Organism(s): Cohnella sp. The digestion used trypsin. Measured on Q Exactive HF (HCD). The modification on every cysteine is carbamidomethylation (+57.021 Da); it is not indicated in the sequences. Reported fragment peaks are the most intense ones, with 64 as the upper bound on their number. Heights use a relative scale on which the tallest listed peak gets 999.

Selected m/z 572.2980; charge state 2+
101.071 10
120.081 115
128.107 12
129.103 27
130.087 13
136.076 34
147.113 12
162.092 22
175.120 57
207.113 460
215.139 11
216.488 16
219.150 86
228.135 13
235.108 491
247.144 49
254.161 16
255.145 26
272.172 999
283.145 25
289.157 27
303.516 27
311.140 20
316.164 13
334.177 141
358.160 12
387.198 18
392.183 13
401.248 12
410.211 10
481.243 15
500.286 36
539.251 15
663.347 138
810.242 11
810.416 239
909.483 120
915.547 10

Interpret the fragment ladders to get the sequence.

The precursor at m/z 572.2980 with charge 2+ has a neutral mass of 1142.581 Da.

From a start of water plus a proton (19.018), the y ions read from the C-terminal end:
y1 175.120: +156.102 = R
y2 272.172: +97.052 = P
y3 387.198: +115.026 = D
y4 500.286: +113.088 = L/I
y5 663.347: +163.061 = Y
y6 810.416: +147.069 = F
y7 909.483: +99.067 = V
Taking the last y ion from MH+ leaves 234.11 = perhaps A + Y, or F + S, or H + P (order unknown)

For the b series, read from the N-terminus and start from a proton (1.007):
b2 235.108: +234.101 = perhaps A + Y, or F + S, or H + P (order unknown)
b3 334.177: +99.069 = V
b4 481.243: +147.066 = F

That gives <234.101>VFYLDPR; these steps do not settle the rest. L stands for leucine or isoleucine, which have the same mass.

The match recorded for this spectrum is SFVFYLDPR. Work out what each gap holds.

234.101 Da is SF, whose residues add up to 234.100.
Peptide mass: 1142.576 Da (calculated).

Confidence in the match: confident
Fragment annotation:
120.08: imm F
136.08: imm Y
175.12: y1
207.11: a2
219.15: FV-28 internal
235.11: b2
247.14: FV internal
254.16: y2-18
255.15: y2-17
272.17: y2
283.15: FY-28 internal
311.14: FY internal
316.16: b3-18
334.18: b3
387.20: y3
392.18: YLD internal
410.21: VFY internal
481.24: b4
500.29: y4
539.25: FYLD internal
663.35: y5
810.42: y6
909.48: y7